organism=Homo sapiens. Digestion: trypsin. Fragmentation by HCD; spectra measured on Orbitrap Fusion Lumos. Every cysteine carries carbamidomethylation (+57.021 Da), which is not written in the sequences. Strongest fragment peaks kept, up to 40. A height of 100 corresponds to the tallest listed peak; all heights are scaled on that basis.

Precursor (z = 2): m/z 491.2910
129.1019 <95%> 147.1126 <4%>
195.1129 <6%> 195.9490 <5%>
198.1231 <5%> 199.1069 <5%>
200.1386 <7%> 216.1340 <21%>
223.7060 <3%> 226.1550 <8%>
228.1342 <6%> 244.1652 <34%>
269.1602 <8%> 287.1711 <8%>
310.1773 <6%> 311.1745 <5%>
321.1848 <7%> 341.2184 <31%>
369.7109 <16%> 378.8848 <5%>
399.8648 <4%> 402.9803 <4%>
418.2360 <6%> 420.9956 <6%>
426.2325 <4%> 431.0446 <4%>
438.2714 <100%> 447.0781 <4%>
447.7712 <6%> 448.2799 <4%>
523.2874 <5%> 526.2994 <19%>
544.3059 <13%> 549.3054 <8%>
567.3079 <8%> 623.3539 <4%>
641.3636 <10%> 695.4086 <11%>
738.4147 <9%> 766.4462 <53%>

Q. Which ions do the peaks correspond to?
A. y1 +K = 147.1126, y2 +P = 244.1652, y3 +P = 341.2184, y4 +P = 438.2714, y5 +E = 567.3079, y6 +K = 695.4086, y7 +A = 766.4462, y8^2+ +K = 447.7712, b2 +SK = 216.1340, b3 +A = 287.1711, b5 +KE = 544.3059, b6 +P = 641.3636, b6^2+ = 321.1848, b7 +P = 738.4147, b7^2+ = 369.7109, b8^2+ +P = 418.2360, y1-18 = 129.1019, y2-18 = 226.1550, y5-18 = 549.3054, b2-18 = 198.1231, b2-17 = 199.1069, b3-18 = 269.1602, b5-18 = 526.2994, b6-18 = 623.3539, internal PP = 195.1129, internal KA = 200.1386, internal AKEP = 426.2325

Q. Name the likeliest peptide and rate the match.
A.
1. SKAKEPPPK | secure

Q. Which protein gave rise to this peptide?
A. Bromodomain-containing protein 4 (BRD4, O60885), residues 563 to 571.